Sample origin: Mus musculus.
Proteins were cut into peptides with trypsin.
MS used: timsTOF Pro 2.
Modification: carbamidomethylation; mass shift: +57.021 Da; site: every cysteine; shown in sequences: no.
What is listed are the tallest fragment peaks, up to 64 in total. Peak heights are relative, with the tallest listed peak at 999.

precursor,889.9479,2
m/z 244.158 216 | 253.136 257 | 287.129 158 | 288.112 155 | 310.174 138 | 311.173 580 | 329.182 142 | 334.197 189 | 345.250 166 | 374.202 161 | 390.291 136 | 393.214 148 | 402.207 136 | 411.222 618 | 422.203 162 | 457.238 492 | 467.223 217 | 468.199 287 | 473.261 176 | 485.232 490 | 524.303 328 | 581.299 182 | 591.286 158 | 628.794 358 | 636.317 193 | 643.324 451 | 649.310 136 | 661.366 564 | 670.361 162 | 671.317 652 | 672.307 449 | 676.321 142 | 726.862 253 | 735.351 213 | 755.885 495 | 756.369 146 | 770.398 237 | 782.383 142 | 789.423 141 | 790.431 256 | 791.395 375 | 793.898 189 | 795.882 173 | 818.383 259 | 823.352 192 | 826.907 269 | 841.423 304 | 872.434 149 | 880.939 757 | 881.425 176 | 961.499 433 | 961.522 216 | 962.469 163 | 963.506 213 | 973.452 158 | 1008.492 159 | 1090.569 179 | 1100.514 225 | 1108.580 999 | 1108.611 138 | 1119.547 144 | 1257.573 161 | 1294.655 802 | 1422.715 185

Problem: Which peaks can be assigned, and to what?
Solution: 310.174 [y2], 411.222 [y3], 524.303 [y4], 661.366 [y5], 789.423 [y6], 961.499 [y8], 1108.580 [y9], 1294.655 [y10], 1422.715 [y11], 841.423 [y14^2+], 485.232 [b5], 671.317 [b6], 818.383 [b7], 735.351 [b13^2+], 393.214 [y3-H2O], 1090.569 [y9-H2O], 782.383 [y13-NH3^2+], 467.223 [b5-H2O], 973.452 [b9-NH3], 1100.514 [b10-H2O], 676.321 [b12-NH3^2+], 726.862 [b13-NH3^2+], 457.238 [a5], 880.939 [prec-H2O^2+], 881.425 [prec-NH3^2+]

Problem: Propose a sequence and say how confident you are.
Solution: PTASQWFATQHITYK
How sure: near certain
Competing matches: none in contention

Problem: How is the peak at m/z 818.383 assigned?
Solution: Identity of m/z 818.383: b7 - the first 7 residues (PTASQWF), charge 1+.

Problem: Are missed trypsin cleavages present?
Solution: Count: 0.

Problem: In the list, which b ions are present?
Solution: b5, b6, b7 and b13.

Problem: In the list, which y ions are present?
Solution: y2, y3, y4, y5, y6, y8, y9, y10, y11 and y14.